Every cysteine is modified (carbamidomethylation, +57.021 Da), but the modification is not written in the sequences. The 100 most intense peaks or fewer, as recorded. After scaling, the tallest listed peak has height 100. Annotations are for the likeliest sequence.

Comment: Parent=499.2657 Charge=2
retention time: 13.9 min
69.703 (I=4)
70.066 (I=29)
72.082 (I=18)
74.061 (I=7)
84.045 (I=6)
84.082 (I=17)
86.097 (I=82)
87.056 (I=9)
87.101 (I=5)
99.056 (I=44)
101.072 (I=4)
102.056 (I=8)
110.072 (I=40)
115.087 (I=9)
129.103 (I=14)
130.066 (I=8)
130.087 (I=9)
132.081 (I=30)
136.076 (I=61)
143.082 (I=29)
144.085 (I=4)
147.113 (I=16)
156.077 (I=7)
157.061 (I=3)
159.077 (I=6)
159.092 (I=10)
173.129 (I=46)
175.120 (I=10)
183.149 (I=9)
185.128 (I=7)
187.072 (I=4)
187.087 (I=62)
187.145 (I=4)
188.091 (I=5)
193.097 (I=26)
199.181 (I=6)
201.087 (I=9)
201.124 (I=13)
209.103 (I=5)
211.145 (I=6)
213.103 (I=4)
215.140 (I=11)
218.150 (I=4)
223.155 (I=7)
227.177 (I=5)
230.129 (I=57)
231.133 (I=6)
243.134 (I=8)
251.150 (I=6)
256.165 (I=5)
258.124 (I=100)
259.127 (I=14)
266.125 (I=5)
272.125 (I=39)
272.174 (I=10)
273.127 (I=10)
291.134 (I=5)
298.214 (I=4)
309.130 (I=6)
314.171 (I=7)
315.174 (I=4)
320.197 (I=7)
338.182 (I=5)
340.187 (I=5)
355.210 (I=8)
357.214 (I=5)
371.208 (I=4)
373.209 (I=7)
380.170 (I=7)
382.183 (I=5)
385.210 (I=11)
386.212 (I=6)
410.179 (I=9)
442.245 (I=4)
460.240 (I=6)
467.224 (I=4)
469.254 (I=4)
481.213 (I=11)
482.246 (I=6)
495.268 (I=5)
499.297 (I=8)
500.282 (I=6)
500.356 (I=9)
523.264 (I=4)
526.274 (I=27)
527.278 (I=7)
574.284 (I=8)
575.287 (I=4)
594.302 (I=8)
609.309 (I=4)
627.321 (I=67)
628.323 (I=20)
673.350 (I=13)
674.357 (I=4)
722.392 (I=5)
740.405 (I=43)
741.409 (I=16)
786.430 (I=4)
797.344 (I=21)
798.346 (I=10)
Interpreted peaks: [(147.11, "y_1"), (218.15, "y_2"), (355.21, "y_3"), (469.25, "y_5"), (526.27, "y_6"), (627.32, "y_7"), (740.41, "y_8"), (258.12, "b_2"), (371.21, "b_3"), (129.10, "y_1-H2O"), (130.09, "y_1-NH3"), (201.12, "y_2-NH3"), (338.18, "y_3-NH3"), (609.31, "y_7-H2O"), (722.39, "y_8-H2O"), (230.13, "a_2"), (266.13, "GHA internal"), (309.13, "GGGH internal"), (74.06, "imm(T)"), (84.08, "imm(K-NH3)"), (86.10, "imm(L/I)"), (110.07, "imm(H)"), (159.09, "imm(W)"), (87.10, "imm(L/I) isotope"), (231.13, "a_2 isotope"), (259.13, "b_2 isotope"), (527.28, "y_6 isotope"), (628.32, "y_7 isotope"), (741.41, "y_8 isotope")]
Ranked matches:
  AWITGGGHAK (almost certain)
Mods: none | Formula: C45H68N14O12 | Precursor error: +2.7 ppm | Matched intensity: 44% | Bonds covered: 7 of 9

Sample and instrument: Peptides were generated by digestion with trypsin. The peptide ions were fragmented by HCD.